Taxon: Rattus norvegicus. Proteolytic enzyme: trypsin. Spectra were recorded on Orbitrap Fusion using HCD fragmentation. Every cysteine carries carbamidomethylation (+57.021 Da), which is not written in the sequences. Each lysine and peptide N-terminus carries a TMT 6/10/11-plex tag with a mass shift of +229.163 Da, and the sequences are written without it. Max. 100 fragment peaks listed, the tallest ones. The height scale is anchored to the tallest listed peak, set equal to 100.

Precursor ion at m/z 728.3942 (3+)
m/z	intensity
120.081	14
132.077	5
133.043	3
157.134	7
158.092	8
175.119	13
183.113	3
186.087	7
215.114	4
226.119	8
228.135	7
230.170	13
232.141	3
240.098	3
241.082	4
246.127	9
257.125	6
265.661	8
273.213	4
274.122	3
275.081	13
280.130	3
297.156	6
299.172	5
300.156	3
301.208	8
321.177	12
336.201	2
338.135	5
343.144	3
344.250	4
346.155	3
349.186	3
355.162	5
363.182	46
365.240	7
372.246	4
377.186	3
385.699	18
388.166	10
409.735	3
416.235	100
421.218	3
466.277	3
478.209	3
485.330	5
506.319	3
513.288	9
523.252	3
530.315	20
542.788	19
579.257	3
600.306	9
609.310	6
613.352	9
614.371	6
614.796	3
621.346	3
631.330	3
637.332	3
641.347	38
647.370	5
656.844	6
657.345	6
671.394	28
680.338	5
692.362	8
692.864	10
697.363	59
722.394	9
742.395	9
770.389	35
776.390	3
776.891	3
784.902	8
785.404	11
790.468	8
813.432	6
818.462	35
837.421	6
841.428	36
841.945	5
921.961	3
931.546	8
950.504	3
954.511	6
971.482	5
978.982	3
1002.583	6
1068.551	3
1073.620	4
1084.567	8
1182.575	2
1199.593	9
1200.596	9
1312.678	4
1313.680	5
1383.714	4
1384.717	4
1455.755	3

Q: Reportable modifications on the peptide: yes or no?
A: Modifications to report: none.

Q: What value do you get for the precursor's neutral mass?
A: Multiplying (m/z − 1.00728) by 3 gives a neutral mass of 2182.161 Da.

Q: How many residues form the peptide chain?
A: 19 residues.

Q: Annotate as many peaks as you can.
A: y1 = 175.119, y5 = 600.306, y6 = 697.363, y6 2+ = 349.186, y15 2+ = 785.404, b1 = 301.208, b2 = 372.246, b3 = 485.330, b4 = 614.371, b5 = 671.394, b6 = 818.462, b7 = 931.546, b8 = 1002.583, b9 = 1073.620, y1-NH3 = 158.092, y6-NH3 = 680.338, y15-NH3 2+ = 776.891, a1 = 273.213, a2 = 344.250, a6 = 790.468, prec-H2O 3+ = 722.394, int(PQA) = 297.156, int(LQG) = 299.172, int(LEG) = 300.156, int(PPQAE) = 523.252, F immonium = 120.081, cleaved tag = 230.170

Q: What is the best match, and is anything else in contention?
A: AALEGFLAALQGDPPQAER
Estimated confidence: confident

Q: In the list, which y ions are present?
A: y1, y5, y6 and y15.

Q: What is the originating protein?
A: Amyloid beta precursor like protein 1 (Aplp1, A6J9X4), residues 394 to 412.